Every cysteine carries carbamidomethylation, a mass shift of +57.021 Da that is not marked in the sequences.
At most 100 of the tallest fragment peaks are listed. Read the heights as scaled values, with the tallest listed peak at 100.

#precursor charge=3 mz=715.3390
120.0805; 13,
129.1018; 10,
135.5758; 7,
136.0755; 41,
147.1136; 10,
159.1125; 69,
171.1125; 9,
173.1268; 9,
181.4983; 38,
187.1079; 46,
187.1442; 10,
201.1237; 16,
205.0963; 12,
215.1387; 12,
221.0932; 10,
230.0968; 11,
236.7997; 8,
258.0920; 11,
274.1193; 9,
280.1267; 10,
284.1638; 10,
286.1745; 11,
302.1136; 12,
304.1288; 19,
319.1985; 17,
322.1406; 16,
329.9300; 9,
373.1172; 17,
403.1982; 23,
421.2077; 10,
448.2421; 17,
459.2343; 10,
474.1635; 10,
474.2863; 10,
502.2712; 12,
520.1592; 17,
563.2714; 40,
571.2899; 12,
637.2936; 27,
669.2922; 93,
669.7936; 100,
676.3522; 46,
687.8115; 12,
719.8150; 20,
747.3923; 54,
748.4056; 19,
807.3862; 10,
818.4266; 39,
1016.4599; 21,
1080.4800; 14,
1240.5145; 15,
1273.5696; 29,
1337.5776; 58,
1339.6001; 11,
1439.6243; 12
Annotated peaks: 147.1136 [y1], 319.1985 [y3], 448.2421 [y4], 563.2714 [y5], 676.3522 [y6], 747.3923 [y7], 818.4266 [y8], 1080.4800 [y10], 1240.5145 [y11], 1337.5776 [y12], 669.2922 [y12++], 719.8150 [y13++], 187.1079 [b2], 286.1745 [b3], 129.1018 [y1-H2O], 201.1237 [y2-NH3], 1273.5696 [y12-CH4SO], 637.2936 [y12-CH4SO++], 687.8115 [y13-CH4SO++], 159.1125 [a2], 221.0932 [GY internal], 230.0968 [PC-CO internal], 258.0920 [PC internal], 304.1288 [GYT-H2O internal], 322.1406 [GYT internal], 373.1172 [PCD internal], 421.2077 [VGYT internal], 474.1635 [TPCD internal], 136.0755 [Y immonium], 669.7936 [y12++ isotope]
Peptide candidates:
  SVVGYTVTPCDM(ox)AAIDETAK (90%)
Chemical formula: C90H146N22O34S2
Calculated monoisotopic mass: 2142.9813 Da
Precursor mass error: +6.5 ppm
Bonds covered: 13 of 19
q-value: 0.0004
Precursor neutral mass: 2142.995 Da
Order not shown by the fragments: S1-V2, G4-V7, D11-M12, T18-A19

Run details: In terms of species, the sample is from Toxoplasma gondii ME49. Bead-bound proteins boiled in reducing buffer, partly separated on 12% Bis-Tris gel, Coomassie-stained, excised, reduced, alkylated, trypsin-digested in gel; 2 h C18 nanoLC on Orbitrap Eclipse, data-dependent HCD MS2. Sample details: strain: ME49; extract: in-gel tryptic digest. Digested with trypsin. Instrument: Orbitrap Eclipse.